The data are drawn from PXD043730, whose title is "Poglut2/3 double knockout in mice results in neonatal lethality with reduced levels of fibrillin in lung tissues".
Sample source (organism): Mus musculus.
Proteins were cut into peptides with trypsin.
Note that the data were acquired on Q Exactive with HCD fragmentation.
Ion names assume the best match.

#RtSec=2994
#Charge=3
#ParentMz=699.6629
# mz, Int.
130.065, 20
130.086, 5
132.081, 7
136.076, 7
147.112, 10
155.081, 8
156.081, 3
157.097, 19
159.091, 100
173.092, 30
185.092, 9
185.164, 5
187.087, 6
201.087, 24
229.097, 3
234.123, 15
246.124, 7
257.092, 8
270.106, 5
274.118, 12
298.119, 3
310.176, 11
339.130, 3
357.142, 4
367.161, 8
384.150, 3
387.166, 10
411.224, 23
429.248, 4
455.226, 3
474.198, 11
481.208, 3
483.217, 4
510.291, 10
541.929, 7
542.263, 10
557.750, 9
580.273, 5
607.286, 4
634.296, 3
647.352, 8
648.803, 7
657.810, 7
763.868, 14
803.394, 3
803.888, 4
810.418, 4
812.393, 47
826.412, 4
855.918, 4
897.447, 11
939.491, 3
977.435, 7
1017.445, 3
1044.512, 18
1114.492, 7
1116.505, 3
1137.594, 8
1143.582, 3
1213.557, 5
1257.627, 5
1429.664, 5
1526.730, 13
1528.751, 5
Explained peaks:
mz,ion
147.112,y1
310.176,y2
411.224,y3
510.291,y4
647.352,y5
810.418,y6
897.447,y7
1044.512,y8
1143.582,y9
1257.627,y10
1429.664,y12
1526.730,y13
763.868,y13 2+
812.393,y14 2+
201.087,b2
387.166,b3
474.198,b4
130.086,y1-NH3
803.394,y14-H2O 2+
173.092,a2
155.081,int PG
157.097,int SP-CO
185.092,int SP
246.124,int WS-CO
270.106,int PGD
274.118,int WS
367.161,int PPGD
384.150,int PGDN
483.217,int PGDNV
580.273,int PPGDNV
136.076,immonium Y
159.091,immonium W
Call: AEWSPPGDNVFSYHVTYK
Confidence: confident, 99%
Alternatives: none in contention
Modifications: none
Molecular formula: C98H133N23O29
Monoisotopic mass: 2095.9640 Da
Error: +1.4 ppm
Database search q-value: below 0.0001
Source protein: Collagen alpha-1(XII) chain (Col12a1, Q60847)
Position in protein: 650-667
Protein's organism: Mus musculus
Observed mass: 2095.967 Da